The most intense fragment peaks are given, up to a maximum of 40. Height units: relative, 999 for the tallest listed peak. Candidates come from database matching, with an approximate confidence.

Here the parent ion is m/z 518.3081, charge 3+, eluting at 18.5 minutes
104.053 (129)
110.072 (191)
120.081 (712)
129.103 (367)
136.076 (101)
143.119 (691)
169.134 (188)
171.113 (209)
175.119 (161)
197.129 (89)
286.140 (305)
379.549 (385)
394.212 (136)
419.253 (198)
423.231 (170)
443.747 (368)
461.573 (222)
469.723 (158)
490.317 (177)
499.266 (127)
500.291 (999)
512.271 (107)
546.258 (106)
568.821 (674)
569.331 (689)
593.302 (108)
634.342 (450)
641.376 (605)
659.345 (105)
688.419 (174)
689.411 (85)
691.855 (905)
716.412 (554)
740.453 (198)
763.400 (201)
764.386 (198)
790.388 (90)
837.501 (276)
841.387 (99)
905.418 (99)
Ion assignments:
| m/z | ion |
|---|---|
| 171.113 | y3++ +PPK |
| 641.376 | y6+ +SGR |
| 740.453 | y7+ +V |
| 837.501 | y8+ +P |
| 419.253 | y8++ |
| 716.412 | b6+ |
| 500.291 | b9++ +PVS |
| 129.103 | y1-H2O+ |
| 688.419 | a6+ |
| 120.081 | Imm-F |
Candidates:
* LRDALFPVSGRPPK (very likely, 90%)
Modifications: none | Elemental formula: C71H117N21O18 | Calculated monoisotopic mass: 1551.8885 Da | Error: +9.0 ppm | Share of listed intensity explained: 36% | Bond coverage: 5 of 13 | Source protein: Polysaccharide biosynthesis protein (C3Y92_18940, A0A4P6HPH4) | Position in protein: 513-526 | Residues the ladder does not order: L1-F6, G10-R11, P12-K14

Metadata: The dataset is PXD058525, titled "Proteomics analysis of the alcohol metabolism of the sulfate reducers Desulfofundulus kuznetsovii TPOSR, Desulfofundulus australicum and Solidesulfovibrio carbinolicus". The sample: material: cells; genotype: wild type; treatment: electron donor: ethanol; dose: 20 mM; medium: sulfate basal medium with cobalt and vitamin B12; time: mid-exponential phase. The protease here was trypsin. Acquisition details: instrument Orbitrap Exploris 480, fragmentation HCD.